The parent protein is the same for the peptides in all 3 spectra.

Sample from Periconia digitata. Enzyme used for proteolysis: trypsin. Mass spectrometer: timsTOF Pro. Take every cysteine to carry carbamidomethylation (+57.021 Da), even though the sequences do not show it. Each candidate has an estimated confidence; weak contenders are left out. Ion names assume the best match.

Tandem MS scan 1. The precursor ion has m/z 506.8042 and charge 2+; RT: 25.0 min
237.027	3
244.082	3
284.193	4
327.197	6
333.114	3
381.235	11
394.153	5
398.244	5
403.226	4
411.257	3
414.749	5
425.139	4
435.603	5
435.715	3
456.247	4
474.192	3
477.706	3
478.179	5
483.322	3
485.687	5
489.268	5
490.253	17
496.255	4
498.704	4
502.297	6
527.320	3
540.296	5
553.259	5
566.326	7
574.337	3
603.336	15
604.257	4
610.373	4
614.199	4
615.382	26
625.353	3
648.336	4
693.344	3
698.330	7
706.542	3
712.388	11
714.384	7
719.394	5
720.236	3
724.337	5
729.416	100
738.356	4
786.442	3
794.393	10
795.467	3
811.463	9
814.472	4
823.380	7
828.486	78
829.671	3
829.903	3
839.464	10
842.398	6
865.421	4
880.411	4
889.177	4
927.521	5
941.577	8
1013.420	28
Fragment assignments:
b3	284.193
b4	398.244
y4	403.226
y8^2+	414.749
y5	502.297
y6	615.382
y7-NH3	712.388
y7	729.416
b8	795.467
y8-NH3	811.463
y8	828.486
y9	941.577
ID: ALVNLVNAAK (prob. 0.99)

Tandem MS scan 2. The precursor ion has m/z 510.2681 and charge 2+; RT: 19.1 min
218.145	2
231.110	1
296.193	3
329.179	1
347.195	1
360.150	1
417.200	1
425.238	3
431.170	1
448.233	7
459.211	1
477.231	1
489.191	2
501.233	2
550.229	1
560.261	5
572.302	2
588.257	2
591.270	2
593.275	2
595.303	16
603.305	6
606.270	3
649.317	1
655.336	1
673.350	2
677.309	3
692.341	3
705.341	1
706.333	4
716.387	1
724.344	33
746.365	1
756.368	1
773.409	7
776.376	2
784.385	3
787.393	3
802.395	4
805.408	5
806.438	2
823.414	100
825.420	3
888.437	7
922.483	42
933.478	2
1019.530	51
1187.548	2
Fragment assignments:
y2	218.145
b3	296.193
y3-H2O	329.179
y3	347.195
b4	425.238
y4	448.233
internal VEFT	477.231
b5	572.302
y5	595.303
b6-H2O	655.336
b6	673.350
y6-H2O	706.333
y6	724.344
b7-H2O	784.385
b7	802.395
y7-H2O	805.408
y7	823.414
y8	922.483
prec	1019.530
ID: PVVEFTEAK (prob. 0.99)

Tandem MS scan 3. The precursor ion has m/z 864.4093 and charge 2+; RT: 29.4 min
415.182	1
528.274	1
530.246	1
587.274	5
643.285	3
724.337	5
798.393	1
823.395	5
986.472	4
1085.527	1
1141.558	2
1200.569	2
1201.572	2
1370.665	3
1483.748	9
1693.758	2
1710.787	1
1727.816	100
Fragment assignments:
b4	415.182
b5	528.274
y5	587.274
b6	643.285
y6	724.337
y14-NH3^2+	798.393
y7	823.395
y8	986.472
y9	1085.527
b10	1141.558
y10	1200.569
y10 M+1	1201.572
y12	1370.665
y13	1483.748
prec	1727.816
ID: DELGLDVYVHGEPER (prob. 0.99)

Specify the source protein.
5-methyltetrahydropteroyltriglutamate--homocysteine S-methyltransferase (PDIGIT_LOCUS11456, A0A9W4XNT2).

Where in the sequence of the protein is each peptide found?
PVVEFTEAK (142-150), DELGLDVYVHGEPER (482-496), ALVNLVNAAK (749-758).

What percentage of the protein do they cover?
That is 34 of 766 residues, so 4%.